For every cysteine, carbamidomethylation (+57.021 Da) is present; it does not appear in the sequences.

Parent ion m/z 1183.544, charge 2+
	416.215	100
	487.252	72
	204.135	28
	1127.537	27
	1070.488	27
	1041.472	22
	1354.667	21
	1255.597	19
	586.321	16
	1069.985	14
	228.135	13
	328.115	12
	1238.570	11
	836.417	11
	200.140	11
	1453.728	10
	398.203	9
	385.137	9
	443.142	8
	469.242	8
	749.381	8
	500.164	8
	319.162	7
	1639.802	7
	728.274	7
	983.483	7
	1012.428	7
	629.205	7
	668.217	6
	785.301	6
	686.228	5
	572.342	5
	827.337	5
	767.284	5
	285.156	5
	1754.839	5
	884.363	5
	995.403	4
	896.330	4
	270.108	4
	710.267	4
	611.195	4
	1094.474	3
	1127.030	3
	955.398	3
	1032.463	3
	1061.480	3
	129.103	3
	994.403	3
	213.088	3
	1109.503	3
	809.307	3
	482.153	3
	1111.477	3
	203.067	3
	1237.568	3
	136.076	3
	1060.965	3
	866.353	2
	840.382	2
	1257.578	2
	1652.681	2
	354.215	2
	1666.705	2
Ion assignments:
y2 +GK 204.135
y3 +D 319.162
y4 +P 416.215
y5 +A 487.252
y6 +V 586.321
y7 +Y 749.381
y8 +S 836.417
y9 +F 983.483
y11 +GS 1127.537
y12 +Q 1255.597
y13 +V 1354.667
y14 +V 1453.728
y16 +GE 1639.802
y17 +D 1754.839
y20++ +PN[Deamidated]D 1041.472
y21++ +G 1069.985
b2 +NL 228.135
b3 +G 285.156
b10 1012.428
y1-H2O 129.103
y4-H2O 398.203
y5-H2O 469.242
y12-NH3 1238.570
y20-H2O++ 1032.463
b7-NH3 710.267
b8-NH3 767.284
b9-NH3 896.330
b10-NH3 995.403
b11-NH3 1094.474
a2 200.140
int PN[Deamidated] 213.088
int GPN[Deamidated] 270.108
int PN[Deamidated]D 328.115
int GPN[Deamidated]D 385.137
int PN[Deamidated]DD 443.142
int PN[Deamidated]DDG 500.164
int PN[Deamidated]DDGE 629.205
Y immonium 136.076
y21++ M+1 1070.488
Proposed peptide: NLGPN[Deamidated]DDGEVVQGSFSYVAPDGK
Certainty: 95%
Chemical formula: C102H152N26O39
Calculated mass: 2365.0710 Da
Matched intensity: 86%
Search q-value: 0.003
Observed mass: 2365.073 Da
Order not fixed by the main ion series: N1-L2, P4-D6, G8-E9, G13-S14, G22-K23

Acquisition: Source organism: Periplaneta americana. Recorded for this sample: material: brain tissue; treatment: commercial pesticide (Laxman Rekha). Peptides were generated by digestion with trypsin. Instrument: Q Exactive; fragmentation: HCD.